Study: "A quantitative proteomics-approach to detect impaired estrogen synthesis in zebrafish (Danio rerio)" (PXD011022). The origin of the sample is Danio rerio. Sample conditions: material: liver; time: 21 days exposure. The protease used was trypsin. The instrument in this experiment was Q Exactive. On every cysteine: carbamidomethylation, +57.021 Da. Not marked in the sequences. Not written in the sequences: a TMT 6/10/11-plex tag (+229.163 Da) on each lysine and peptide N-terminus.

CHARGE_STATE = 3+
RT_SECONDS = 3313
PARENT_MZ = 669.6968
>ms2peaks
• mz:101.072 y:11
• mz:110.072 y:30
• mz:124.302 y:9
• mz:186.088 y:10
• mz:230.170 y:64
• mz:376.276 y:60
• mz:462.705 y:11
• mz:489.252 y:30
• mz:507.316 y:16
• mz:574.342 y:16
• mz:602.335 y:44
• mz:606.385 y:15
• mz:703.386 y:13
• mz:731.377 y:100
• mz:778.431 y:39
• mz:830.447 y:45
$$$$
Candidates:
1. DGSLEVTGQLGDVMK - 0.99
Error: -3.7 ppm | Intensity explained: 90% | Bond coverage: 8 of 14 | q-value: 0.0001 | From protein: Lon protease homolog, mitochondrial (lonp1, A0A0R4IH79) | Location: 812-826 | Organism: Danio rerio | Order not shown by the fragments: D1-S3, T7-L10, G11-D12
Matched peaks:
mz,ion
376.28,y1
507.32,y2
606.39,y3
778.43,y5
703.39,y11(2+)
489.25,b3
602.34,b4
731.38,b5
830.45,b6
574.34,a4
186.09,internal GQ
101.07,imm Q
230.17,whole tag